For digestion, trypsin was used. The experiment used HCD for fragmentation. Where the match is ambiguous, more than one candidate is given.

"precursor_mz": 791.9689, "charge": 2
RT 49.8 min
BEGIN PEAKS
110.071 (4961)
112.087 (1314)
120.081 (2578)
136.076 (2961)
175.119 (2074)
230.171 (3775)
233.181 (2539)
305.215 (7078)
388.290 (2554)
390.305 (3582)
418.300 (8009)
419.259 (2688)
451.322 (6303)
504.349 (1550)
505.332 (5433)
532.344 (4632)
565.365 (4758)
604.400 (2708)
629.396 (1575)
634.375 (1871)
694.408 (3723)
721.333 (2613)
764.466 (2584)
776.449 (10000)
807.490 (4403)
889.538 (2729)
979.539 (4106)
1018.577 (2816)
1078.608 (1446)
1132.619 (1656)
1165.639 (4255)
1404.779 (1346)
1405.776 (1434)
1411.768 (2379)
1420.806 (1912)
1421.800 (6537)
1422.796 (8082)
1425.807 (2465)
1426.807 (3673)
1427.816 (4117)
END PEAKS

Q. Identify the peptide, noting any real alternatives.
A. (+304.21)-LSVGDIENK(+304.21)
Estimated probability: 0.99
Competing matches: -

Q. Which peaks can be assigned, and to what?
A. 451.322 -> y1, 565.365 -> y2, 694.408 -> y3, 807.490 -> y4, 979.539 -> y6, 1078.608 -> y7, 1165.639 -> y8, 418.300 -> b1, 505.332 -> b2, 604.400 -> b3, 776.449 -> b5, 889.538 -> b6, 1018.577 -> b7, 1132.619 -> b8, 390.305 -> a1, 305.215 -> tag ion